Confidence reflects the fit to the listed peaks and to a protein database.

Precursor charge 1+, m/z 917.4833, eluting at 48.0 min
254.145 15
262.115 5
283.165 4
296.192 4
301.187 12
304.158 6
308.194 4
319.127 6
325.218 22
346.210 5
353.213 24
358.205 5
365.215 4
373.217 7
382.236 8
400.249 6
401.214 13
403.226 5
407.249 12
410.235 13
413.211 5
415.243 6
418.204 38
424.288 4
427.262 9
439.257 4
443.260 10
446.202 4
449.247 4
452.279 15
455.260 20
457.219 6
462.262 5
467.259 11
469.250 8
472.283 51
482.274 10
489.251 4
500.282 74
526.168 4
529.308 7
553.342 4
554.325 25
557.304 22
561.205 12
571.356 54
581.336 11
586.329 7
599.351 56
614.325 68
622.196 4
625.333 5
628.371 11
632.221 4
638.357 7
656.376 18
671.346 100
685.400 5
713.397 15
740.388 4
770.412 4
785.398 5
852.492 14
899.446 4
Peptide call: FVGPVVGGW
Assignment confidence: 0.99
Other candidates: none
Theoretical neutral mass: 916.4807 Da; Mass error: -5.1 ppm; Explained intensity: 65%; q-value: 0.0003; Source protein: Mitochondrial inner membrane protein Mpv17 (MPV17, P39210); Protein's organism: Homo sapiens; Neutral mass: 916.476 Da; Order not fixed by the main ion series: none
Explained peaks:
m/z 254.15: int VGP
m/z 262.12: y2
m/z 296.19: int PVV
m/z 304.16: b3
m/z 353.21: int VGPV
m/z 373.22: a4
m/z 401.21: b4
m/z 410.24: int PVVGG
m/z 418.20: y4
m/z 472.28: a5
m/z 482.27: b5-H2O
m/z 500.28: b5
m/z 571.36: a6
m/z 581.34: b6-H2O
m/z 599.35: b6
m/z 614.33: y6
m/z 628.37: a7
m/z 638.36: b7-H2O
m/z 656.38: b7
m/z 671.35: y7
m/z 685.40: a8
m/z 713.40: b8
m/z 770.41: y8

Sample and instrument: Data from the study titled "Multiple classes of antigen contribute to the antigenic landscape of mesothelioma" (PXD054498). The sample was prepared from Homo sapiens. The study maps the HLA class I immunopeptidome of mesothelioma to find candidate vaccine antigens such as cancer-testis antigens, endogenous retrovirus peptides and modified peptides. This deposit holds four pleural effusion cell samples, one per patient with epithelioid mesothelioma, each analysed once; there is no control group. Conditions of this sample: material: pleural effusion cells; clinical group: epithelioid malignant pleural mesothelioma; extract: HLA class I peptides (W6/32 immunoprecipitation). Measurement was carried out with no protease digestion. Instrument: Bruker Daltonics timsTOF series.